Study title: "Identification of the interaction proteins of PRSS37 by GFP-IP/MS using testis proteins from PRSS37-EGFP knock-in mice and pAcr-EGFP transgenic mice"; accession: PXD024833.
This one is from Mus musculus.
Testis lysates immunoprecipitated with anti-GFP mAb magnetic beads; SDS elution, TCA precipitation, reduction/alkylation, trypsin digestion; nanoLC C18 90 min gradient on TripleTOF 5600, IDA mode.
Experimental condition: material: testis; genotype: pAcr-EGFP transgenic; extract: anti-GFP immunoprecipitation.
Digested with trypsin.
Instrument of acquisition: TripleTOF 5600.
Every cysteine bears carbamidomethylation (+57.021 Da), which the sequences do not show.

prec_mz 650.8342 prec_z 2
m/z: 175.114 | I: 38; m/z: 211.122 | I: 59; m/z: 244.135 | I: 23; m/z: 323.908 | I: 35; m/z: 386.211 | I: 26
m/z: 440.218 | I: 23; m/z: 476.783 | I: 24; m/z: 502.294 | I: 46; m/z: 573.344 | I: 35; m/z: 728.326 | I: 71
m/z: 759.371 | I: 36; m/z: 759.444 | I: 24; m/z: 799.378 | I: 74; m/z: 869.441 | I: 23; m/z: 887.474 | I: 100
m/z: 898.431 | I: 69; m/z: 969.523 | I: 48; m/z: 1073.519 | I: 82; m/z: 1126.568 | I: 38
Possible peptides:
1. ARGEGAGEAVVER: high
Chemical formula: C52H89N19O20
Theoretical neutral mass: 1299.6531 Da
Precursor mass error: +0.6 ppm
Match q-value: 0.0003
From protein: Intraflagellar transport protein 57 homolog (Ift57, Q8BXG3)
Organism: Mus musculus
Neutral mass: 1299.654 Da
Assignments: y4 (502.294); y5 (573.344); y9 (887.474); y11 (1073.519); b8 (728.326); b9 (799.378); b10 (898.431); b12 (1126.568); y3-NH3 (386.211); y9-H2O (869.441); b2-NH3 (211.122)